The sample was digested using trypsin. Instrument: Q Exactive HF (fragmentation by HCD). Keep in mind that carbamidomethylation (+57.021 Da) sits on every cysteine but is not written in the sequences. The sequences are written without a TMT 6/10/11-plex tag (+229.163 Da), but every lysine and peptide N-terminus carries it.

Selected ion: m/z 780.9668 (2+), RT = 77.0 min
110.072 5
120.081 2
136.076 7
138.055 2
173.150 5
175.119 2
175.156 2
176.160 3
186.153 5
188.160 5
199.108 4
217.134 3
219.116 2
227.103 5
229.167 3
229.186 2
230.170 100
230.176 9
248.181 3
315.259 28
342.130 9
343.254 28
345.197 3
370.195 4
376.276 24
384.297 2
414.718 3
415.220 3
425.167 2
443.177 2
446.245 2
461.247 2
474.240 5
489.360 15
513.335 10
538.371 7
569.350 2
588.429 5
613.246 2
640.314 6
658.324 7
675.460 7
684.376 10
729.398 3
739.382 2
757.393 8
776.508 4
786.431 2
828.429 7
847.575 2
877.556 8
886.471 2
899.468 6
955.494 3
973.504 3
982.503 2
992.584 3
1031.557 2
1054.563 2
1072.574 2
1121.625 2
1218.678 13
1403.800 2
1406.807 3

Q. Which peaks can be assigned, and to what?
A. y1 (376.276), y2 (489.360), y3 (588.429), y4 (675.460), y5 (776.508), y6 (877.556), y7 (992.584), y8 (1121.625), y9 (1218.678), b1 (343.254), b3 (569.350), b4 (684.376), b6 (886.471), b7 (973.504), b8 (1072.574), b7-18 (955.494), b8-18 (1054.563), a1 (315.259), internal PED (342.130), internal PEDT (443.177), cleaved tag (230.170)

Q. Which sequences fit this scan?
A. LPEDTTSVLK, probability 99%
Likely co-fragmented peptide: DEPSVAAM[Oxidation]VYPFTGDHK, 3+, precursor 780.06. Ions: b2 (474.240), y2 (513.335), b4 (658.324), b5 (757.393), y5 (786.431), b6 (828.429), b7 (899.468)